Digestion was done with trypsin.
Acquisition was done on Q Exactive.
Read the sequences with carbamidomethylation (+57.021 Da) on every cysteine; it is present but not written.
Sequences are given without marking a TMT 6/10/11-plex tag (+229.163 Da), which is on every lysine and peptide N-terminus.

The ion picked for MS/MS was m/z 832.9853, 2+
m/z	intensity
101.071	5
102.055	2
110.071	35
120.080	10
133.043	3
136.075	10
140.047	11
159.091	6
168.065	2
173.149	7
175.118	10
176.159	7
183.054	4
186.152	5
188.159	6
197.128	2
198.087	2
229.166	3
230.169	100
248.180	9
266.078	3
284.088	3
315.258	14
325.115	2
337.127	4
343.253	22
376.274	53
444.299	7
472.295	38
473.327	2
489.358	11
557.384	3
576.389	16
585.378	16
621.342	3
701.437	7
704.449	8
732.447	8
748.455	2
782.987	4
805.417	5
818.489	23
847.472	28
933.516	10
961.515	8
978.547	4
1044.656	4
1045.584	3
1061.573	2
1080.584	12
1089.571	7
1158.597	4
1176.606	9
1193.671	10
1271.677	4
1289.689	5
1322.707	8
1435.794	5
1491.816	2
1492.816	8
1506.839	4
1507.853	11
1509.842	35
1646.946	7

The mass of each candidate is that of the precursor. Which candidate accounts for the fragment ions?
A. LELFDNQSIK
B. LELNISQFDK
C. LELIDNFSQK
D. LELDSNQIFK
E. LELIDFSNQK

LELFDNQSIK, choice A. Ion types: b and y; matched: 18 for A, 8 for B, 8 for C, 8 for D and 8 for E.

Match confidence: confident
Fragment ions:
101.071 → imm Q
102.055 → imm E
120.080 → imm F
230.169 → whole tag
315.258 → a1
343.253 → b1
376.274 → y1
444.299 → a2
472.295 → b2
489.358 → y2
557.384 → a3
576.389 → y3
585.378 → b3
704.449 → y4
732.447 → b4
818.489 → y5
847.472 → b5
933.516 → y6
961.515 → b6
1061.573 → a7
1080.584 → y7
1089.571 → b7
1158.597 → b8-H2O
1176.606 → b8
1193.671 → y8
1271.677 → b9-H2O
1289.689 → b9
1322.707 → y9